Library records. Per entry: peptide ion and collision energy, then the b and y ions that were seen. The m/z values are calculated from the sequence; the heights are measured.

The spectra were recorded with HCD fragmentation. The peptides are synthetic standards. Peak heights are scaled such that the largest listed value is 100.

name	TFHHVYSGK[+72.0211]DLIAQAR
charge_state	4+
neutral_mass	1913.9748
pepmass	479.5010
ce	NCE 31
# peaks
x:175.119; ab:14.5; ion:y1
x:187.611; ab:1.1; ion:y3(2+)
x:223.130; ab:4.4; ion:y4(2+)
x:246.156; ab:10.5; ion:y2
x:249.123; ab:8.1; ion:b2
x:279.672; ab:5.3; ion:y5(2+)
x:311.658; ab:0.1; ion:b5(2+)
x:374.215; ab:21.2; ion:y3
x:377.186; ab:1.3; ion:b9(3+)
x:386.182; ab:8.3; ion:b3
x:393.190; ab:1.3; ion:b6(2+)
x:415.528; ab:7.7; ion:b10(3+)
x:436.706; ab:1.2; ion:b7(2+)
x:445.252; ab:100.0; ion:y4
x:465.217; ab:1.3; ion:b8(2+)
x:493.785; ab:1.1; ion:y8(2+)
x:523.241; ab:4.7; ion:b4
x:558.336; ab:37.5; ion:y5
x:565.275; ab:10.5; ion:b9(2+)
x:622.310; ab:9.2; ion:b5
x:622.788; ab:61.1; ion:b10(2+)
x:671.420; ab:2.5; ion:y6
x:679.330; ab:6.2; ion:b11(2+)
x:765.407; ab:0.2; ion:y13(2+)
x:785.373; ab:7.4; ion:b6
x:786.447; ab:2.3; ion:y7
x:872.405; ab:1.6; ion:b7
x:929.426; ab:1.4; ion:b8
x:1129.542; ab:0.4; ion:b9
x:1244.569; ab:6.0; ion:b10

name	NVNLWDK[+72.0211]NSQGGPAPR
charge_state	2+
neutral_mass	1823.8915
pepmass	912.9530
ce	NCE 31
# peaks
x:175.119; ab:72.1; ion:y1
x:214.119; ab:55.2; ion:b2
x:272.172; ab:100.0; ion:y2
x:328.162; ab:93.9; ion:b3
x:343.209; ab:4.1; ion:y3
x:440.262; ab:31.7; ion:y4
x:441.246; ab:36.9; ion:b4
x:497.283; ab:24.5; ion:y5
x:542.281; ab:13.4; ion:y10(2+)
x:554.305; ab:87.7; ion:y6
x:627.325; ab:5.6; ion:b5
x:636.304; ab:11.8; ion:b10(2+)
x:693.326; ab:19.9; ion:b12(2+)
x:742.352; ab:13.6; ion:b6
x:749.376; ab:6.2; ion:y13(2+)
x:769.395; ab:33.5; ion:y8
x:825.897; ab:2.7; ion:b15(2+)
x:883.438; ab:52.7; ion:y9
x:942.468; ab:13.7; ion:b7
x:1083.554; ab:41.2; ion:y10
x:1198.581; ab:25.2; ion:y11
x:1271.601; ab:13.9; ion:b10
x:1384.660; ab:62.4; ion:y12
x:1385.644; ab:19.0; ion:b12
x:1497.745; ab:27.4; ion:y13
x:1553.734; ab:4.3; ion:b14
x:1611.787; ab:15.4; ion:y14

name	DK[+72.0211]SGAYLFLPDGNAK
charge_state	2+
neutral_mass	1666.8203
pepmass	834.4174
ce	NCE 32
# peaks
x:147.113; ab:40.1; ion:y1
x:218.150; ab:2.7; ion:y2
x:316.150; ab:64.5; ion:b2
x:332.193; ab:2.1; ion:y3
x:389.214; ab:60.0; ion:y4
x:403.182; ab:49.2; ion:b3
x:460.204; ab:26.4; ion:b4
x:504.241; ab:19.9; ion:y5
x:531.241; ab:18.7; ion:b5
x:601.294; ab:100.0; ion:y6
x:604.819; ab:6.0; ion:y11(2+)
x:640.314; ab:7.1; ion:b11(2+)
x:676.846; ab:2.8; ion:y13(2+)
x:694.304; ab:7.8; ion:b6
x:714.378; ab:35.8; ion:y7
x:807.388; ab:8.2; ion:b7
x:861.446; ab:57.4; ion:y8
x:974.531; ab:54.6; ion:y9
x:1067.541; ab:5.2; ion:b9
x:1137.594; ab:43.6; ion:y10
x:1164.594; ab:2.2; ion:b10
x:1208.631; ab:3.4; ion:y11
x:1265.652; ab:22.1; ion:y12
x:1352.684; ab:31.2; ion:y13
x:1450.685; ab:1.8; ion:b13

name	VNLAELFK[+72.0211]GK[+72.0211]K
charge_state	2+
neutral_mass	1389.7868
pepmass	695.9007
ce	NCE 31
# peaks
x:147.113; ab:9.2; ion:y1
x:214.119; ab:100.0; ion:b2
x:327.203; ab:31.3; ion:b3
x:347.229; ab:9.7; ion:y2
x:376.221; ab:1.1; ion:y5(2+)
x:398.240; ab:6.5; ion:b4
x:404.250; ab:34.9; ion:y3
x:432.763; ab:0.5; ion:y6(2+)
x:497.284; ab:1.3; ion:y7(2+)
x:527.282; ab:1.3; ion:b5
x:604.366; ab:23.6; ion:y4
x:640.366; ab:2.4; ion:b6
x:751.435; ab:33.7; ion:y5
x:787.435; ab:6.1; ion:b7
x:864.519; ab:32.9; ion:y6
x:993.562; ab:40.3; ion:y7
x:1044.572; ab:0.7; ion:b9
x:1064.599; ab:51.8; ion:y8
x:1177.683; ab:19.1; ion:y9
x:1291.726; ab:3.0; ion:y10

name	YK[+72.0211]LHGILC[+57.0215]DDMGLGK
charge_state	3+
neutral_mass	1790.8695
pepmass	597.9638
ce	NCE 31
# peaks
x:147.113; ab:93.8; ion:y1
x:159.113; ab:9.0; ion:y3(2+)
x:204.134; ab:72.0; ion:y2
x:239.139; ab:3.1; ion:b3(2+)
x:307.668; ab:19.3; ion:b4(2+)
x:310.657; ab:2.1; ion:y6(2+)
x:317.218; ab:30.5; ion:y3
x:336.179; ab:85.0; ion:b5(2+)
x:364.187; ab:66.5; ion:b2
x:374.240; ab:53.9; ion:y4
x:392.721; ab:56.8; ion:b6(2+)
x:449.263; ab:16.3; ion:b7(2+)
x:477.271; ab:27.9; ion:b3
x:505.280; ab:36.5; ion:y5
x:614.330; ab:24.1; ion:b4
x:620.307; ab:54.5; ion:y6
x:671.351; ab:72.5; ion:b5
x:714.852; ab:5.8; ion:y13(2+)
x:735.334; ab:81.4; ion:y7
x:784.435; ab:100.0; ion:b6
x:897.519; ab:41.6; ion:b7
x:1008.449; ab:32.3; ion:y9